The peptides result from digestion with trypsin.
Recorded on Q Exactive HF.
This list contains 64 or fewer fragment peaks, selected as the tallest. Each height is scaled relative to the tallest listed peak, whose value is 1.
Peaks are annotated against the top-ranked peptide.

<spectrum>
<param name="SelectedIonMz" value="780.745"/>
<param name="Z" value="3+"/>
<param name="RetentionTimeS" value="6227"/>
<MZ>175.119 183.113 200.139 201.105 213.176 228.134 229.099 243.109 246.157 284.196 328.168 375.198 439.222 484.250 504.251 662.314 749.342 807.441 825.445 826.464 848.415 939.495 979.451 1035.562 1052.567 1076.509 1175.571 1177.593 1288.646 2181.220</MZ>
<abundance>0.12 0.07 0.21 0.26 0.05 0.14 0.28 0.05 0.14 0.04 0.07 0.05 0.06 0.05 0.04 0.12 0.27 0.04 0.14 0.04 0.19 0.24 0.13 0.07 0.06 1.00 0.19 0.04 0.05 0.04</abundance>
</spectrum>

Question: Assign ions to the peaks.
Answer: y1 at 175.12, y2 at 246.16, y3 at 375.20, y4 at 504.25, y6 at 662.31, y7 at 749.34, y8 at 848.42, y9 at 979.45, y10 at 1076.51, y11 at 1175.57, y12 at 1288.65, b2 at 228.13, b8 at 825.45, b9 at 939.50, b10 at 1052.57, b4-17 at 439.22, b8-18 at 807.44, b10-17 at 1035.56, a2 at 200.14, internal PM-28 at 201.11, internal PM at 229.10, internal QN at 243.11, internal VPM at 328.17

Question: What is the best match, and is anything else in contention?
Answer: QVLDLGAQNLIVPMVSSAEEAR
Conf.: 0.99
Lower-ranked matches: n/a

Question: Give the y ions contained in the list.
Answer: y1, y2, y3, y4, y6, y7, y8, y9, y10, y11 and y12.

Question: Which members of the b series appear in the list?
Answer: b2, b8, b9 and b10.

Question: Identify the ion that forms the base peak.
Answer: m/z 1076.509, ion y10, the last 10 residues (PMVSSAEEAR), charge 1+.